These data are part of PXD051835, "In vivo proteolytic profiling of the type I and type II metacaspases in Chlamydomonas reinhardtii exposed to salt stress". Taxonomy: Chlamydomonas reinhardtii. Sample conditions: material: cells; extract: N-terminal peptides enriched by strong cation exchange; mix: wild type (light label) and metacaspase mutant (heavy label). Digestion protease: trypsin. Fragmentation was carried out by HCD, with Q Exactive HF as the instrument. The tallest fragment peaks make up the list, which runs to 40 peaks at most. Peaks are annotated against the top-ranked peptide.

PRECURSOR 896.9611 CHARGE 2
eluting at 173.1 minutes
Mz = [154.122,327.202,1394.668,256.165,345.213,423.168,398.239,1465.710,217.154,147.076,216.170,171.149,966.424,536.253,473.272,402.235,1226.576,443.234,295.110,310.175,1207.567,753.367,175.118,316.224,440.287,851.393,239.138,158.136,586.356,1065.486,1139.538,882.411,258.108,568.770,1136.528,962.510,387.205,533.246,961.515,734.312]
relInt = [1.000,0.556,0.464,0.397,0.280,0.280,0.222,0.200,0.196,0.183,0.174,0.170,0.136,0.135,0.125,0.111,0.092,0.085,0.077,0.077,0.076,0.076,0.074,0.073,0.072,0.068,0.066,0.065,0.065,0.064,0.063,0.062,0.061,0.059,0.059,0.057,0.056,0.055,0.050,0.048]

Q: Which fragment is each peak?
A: y1 175.118, y4 443.234, y6 753.367, y7 882.411, y10 1139.538, y11 1226.576, y13 1394.668, y14 1465.710

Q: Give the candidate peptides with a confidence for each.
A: AKQAPASSGIEFYGPNR, 0.99